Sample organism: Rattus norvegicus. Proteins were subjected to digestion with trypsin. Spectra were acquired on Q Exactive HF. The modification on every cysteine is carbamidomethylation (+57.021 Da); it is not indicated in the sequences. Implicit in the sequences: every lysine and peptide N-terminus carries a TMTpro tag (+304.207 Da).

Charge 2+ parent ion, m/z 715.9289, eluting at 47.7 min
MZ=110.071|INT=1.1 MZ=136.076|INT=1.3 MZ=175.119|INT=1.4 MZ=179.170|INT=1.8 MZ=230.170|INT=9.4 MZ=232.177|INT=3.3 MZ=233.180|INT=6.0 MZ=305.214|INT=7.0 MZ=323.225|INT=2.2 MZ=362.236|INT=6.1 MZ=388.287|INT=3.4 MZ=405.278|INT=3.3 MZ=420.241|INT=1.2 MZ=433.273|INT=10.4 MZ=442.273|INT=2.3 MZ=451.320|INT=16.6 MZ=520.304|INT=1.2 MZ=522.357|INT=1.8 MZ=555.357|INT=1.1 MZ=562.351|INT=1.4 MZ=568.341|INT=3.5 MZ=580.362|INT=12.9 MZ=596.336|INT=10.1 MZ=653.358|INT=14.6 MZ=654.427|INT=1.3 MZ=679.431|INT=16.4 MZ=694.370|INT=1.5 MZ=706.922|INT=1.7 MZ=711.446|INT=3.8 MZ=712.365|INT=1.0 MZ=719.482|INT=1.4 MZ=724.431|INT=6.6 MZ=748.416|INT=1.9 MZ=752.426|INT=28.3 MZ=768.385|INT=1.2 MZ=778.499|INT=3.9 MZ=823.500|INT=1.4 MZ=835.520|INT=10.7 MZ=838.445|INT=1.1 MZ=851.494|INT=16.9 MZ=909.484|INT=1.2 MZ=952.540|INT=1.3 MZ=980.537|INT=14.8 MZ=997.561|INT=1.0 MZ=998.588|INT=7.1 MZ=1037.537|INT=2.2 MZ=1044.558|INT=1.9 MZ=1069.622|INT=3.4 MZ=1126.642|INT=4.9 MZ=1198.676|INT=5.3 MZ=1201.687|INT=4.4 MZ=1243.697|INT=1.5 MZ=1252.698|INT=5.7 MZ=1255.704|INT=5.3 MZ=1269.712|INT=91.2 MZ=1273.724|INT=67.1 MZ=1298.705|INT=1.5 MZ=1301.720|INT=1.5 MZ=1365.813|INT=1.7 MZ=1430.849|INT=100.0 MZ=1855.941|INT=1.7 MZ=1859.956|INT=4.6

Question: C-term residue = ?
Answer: K, that is, lysine.

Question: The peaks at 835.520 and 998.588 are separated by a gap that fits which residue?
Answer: The gap comes to 163.068. The residue that fits is tyrosine (Y), residue mass 163.063.

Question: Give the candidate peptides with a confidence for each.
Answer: GAYGVVEK (near certain)

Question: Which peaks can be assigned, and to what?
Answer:
imm Y	136.076
intact tag	305.214
b1	362.236
a2	405.278
b2	433.273
y1	451.320
y2-H2O	562.351
a3	568.341
y2	580.362
b3	596.336
b4	653.358
y3	679.431
precursor-H2O++	706.922
a5	724.431
b5	752.426
y4	778.499
a6	823.500
y5	835.520
b6	851.494
a7	952.540
b7	980.537
y6	998.588
y7	1069.622
precursor	1430.849

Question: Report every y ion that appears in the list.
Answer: y1, y2, y3, y4, y5, y6 and y7.